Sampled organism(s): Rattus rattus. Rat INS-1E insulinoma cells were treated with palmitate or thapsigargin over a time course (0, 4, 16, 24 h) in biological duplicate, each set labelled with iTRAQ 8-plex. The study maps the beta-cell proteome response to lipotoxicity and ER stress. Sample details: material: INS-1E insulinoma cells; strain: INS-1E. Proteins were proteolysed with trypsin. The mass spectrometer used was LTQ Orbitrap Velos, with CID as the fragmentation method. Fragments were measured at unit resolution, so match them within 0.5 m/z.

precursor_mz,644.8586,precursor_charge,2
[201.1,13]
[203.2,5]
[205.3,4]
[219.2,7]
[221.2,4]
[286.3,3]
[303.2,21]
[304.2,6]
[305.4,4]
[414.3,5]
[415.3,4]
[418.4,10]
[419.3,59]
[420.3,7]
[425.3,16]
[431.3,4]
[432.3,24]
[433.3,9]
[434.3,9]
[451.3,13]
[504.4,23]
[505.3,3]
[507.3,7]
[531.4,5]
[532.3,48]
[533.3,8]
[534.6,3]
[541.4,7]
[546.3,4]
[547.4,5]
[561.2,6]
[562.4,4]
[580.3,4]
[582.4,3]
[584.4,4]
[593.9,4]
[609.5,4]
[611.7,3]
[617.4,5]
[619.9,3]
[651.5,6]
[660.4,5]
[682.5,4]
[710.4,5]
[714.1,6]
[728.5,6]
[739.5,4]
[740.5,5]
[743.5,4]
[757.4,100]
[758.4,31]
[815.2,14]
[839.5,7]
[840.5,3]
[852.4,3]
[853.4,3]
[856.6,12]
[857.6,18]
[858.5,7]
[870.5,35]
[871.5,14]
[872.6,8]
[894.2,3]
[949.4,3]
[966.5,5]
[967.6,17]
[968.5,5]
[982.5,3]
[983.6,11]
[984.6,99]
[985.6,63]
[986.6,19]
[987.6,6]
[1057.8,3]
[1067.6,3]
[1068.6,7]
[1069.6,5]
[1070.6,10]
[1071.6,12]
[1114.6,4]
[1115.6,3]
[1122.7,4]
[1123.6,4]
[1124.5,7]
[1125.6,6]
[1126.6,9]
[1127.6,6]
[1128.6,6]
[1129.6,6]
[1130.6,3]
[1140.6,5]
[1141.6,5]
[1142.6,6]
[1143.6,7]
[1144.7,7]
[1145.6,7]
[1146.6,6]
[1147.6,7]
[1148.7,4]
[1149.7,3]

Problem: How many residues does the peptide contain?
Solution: 9 residues long.

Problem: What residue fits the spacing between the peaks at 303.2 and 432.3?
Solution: The gap equals 129.1 and corresponds to glutamate (E), which has a residue mass of 129.0.

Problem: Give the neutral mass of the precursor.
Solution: With 1.00728 as the proton mass, (m/z − 1.00728) × 2 = 1287.703 Da.

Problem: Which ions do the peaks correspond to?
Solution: 303.2 -> y3 | 414.3 -> y4-H2O | 419.3 -> b1 | 420.3 -> b1+i | 432.3 -> y4 | 433.3 -> y4+i | 504.4 -> a2 | 532.3 -> b2 | 533.3 -> b2+i | 561.2 -> y5 | 660.4 -> y6 | 710.4 -> b4-H2O | 728.5 -> b4 | 739.5 -> y7-H2O | 740.5 -> y7-NH3 | 757.4 -> y7 | 758.4 -> y7+i | 839.5 -> b5-H2O | 857.6 -> b5 | 858.5 -> b5+i | 870.5 -> y8 | 871.5 -> y8+i | 1057.8 -> b7 | 1114.6 -> b8 | 1115.6 -> b8+i

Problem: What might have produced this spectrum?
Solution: [+304.2054]-NLPVEEAGR
Confidence: 0.99
Other contenders: none

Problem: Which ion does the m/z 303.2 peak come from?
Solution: That's y3 at m/z 303.2, in other words the last 3 residues (AGR), charge 1+.

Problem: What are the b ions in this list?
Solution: b1, b2, b4, b5, b7 and b8.

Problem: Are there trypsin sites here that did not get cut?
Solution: No missed cleavages.